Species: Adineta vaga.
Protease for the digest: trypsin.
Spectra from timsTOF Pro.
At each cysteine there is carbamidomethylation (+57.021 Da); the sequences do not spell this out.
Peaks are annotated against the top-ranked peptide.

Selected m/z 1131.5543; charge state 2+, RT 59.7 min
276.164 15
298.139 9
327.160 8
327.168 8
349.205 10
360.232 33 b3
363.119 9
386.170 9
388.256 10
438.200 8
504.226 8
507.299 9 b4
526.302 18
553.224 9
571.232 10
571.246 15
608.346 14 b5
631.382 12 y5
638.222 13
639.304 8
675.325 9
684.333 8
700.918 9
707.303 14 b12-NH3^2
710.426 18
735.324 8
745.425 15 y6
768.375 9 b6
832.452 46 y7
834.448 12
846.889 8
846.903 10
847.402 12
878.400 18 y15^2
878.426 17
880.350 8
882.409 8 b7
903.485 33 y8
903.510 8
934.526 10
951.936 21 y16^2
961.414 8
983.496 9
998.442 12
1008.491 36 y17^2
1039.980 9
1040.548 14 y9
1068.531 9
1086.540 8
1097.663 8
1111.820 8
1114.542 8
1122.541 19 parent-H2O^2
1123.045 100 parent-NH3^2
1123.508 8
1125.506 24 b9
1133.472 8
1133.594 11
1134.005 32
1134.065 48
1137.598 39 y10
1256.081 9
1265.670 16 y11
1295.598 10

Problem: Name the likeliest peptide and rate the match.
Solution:
1) VFIFTCNDQPHASNLTLER, probability 0.99

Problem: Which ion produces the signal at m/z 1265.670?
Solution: It is y11 at m/z 1265.670: the last 11 residues (QPHASNLTLER), charge 1+.

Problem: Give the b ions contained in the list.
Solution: b3, b4, b5, b6, b7 and b9.